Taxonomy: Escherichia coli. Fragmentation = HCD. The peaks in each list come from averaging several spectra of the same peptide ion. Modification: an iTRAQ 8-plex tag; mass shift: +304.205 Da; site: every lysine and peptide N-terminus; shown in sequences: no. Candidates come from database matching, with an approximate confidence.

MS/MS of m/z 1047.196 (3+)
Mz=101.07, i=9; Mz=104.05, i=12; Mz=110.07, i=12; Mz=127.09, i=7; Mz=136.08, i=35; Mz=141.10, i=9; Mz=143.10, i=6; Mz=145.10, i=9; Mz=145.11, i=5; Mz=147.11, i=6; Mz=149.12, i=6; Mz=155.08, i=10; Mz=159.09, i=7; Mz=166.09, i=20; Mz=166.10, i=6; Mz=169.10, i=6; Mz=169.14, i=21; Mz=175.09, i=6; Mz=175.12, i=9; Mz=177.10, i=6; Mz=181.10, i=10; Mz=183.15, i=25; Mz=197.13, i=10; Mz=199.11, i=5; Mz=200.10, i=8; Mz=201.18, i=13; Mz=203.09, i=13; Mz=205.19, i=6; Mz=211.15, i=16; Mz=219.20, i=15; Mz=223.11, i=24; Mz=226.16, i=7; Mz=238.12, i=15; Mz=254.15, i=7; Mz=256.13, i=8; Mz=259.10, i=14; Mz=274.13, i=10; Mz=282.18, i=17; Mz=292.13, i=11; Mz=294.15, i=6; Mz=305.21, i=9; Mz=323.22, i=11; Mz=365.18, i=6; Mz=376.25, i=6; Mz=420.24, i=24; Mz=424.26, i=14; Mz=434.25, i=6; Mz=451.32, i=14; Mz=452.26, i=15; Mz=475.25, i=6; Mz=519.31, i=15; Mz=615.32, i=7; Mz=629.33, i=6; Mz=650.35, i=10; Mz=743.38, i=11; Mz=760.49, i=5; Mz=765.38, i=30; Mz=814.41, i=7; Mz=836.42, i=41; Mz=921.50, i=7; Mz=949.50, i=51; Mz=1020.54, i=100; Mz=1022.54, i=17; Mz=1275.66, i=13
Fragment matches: 166.09: y1, 223.11: y2, 294.15: y3, 365.18: y4, 420.24: b1, 519.31: b2, 650.35: b3, 765.38: b4, 836.42: b5, 949.50: b6, 1020.54: b7, 1275.66: b10, 921.50: a6, 127.09: GP-CO internal, 141.10: AP-CO internal, 155.08: GP internal, 169.10: AP internal, 169.14: PV-CO internal, 175.09: AM-CO internal, 181.10: PT-H2O internal, 183.15: PI-CO internal, 197.13: PV internal, 199.11: PT internal, 200.10: QA internal, 203.09: AM internal, 211.15: PI internal, 238.12: PTG-H2O internal, 254.15: GPV internal, 256.13: PTG internal, 274.13: AMA internal, 282.18: LAP internal, 292.13: YQ internal, 452.26: PTGPV internal, 615.32: PTGPVY internal, 101.07: Q immonium, 104.05: M immonium, 136.08: Y immonium, 305.21: intact tag
Peptide: DVMDALAPTGPVYQAGTLSGNPIAMAAGF
Conf.: strong, 90%
Modifications: only the fixed ones; Formula: C132[13C]7H219N34[15N]O43S2; Matched intensity: 74%; Source protein: Glutamate-1-semialdehyde 2,1-aminomutase (hemL, P23893); Taxon: Escherichia coli; Order not shown by the fragments: P8-G10, P11-M25